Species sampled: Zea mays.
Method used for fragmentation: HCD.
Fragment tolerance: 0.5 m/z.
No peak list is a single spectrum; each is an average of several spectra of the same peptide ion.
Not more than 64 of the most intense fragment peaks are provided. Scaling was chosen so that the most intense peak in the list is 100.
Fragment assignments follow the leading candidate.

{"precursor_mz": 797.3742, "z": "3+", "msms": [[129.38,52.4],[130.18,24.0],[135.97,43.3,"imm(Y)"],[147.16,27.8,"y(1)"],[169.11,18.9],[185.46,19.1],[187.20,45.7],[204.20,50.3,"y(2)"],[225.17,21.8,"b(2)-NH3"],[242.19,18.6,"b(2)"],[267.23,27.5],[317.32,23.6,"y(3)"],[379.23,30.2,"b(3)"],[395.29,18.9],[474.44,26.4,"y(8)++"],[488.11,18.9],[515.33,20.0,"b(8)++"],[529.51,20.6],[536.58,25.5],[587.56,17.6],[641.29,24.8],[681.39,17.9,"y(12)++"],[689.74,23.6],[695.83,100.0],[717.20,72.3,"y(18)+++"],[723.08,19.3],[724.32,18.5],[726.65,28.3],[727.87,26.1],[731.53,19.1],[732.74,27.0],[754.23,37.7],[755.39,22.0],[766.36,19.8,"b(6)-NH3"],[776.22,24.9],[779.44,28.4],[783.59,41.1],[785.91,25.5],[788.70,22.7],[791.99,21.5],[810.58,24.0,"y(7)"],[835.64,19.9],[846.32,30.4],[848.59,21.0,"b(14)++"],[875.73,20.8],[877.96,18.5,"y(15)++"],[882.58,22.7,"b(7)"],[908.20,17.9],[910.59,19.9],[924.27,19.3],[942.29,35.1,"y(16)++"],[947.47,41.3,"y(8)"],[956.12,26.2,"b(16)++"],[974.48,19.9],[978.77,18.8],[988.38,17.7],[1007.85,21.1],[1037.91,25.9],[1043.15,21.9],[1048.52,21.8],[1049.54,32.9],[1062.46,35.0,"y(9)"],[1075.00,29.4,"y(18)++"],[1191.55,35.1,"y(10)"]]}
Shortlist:
1. LQHEQFVM(+15.99)AVEDHDQSYLGK (prob. 99%)
PTMs: oxidation on M8
Formula: C104H156N28O35S
Calculated monoisotopic mass: 2389.1009 Da
Share of listed intensity explained: 37%
Cleavages seen: 15 of 19
Order not fixed by the main ion series: L1-Q2, F6-V7, A9-V10, Q15-S16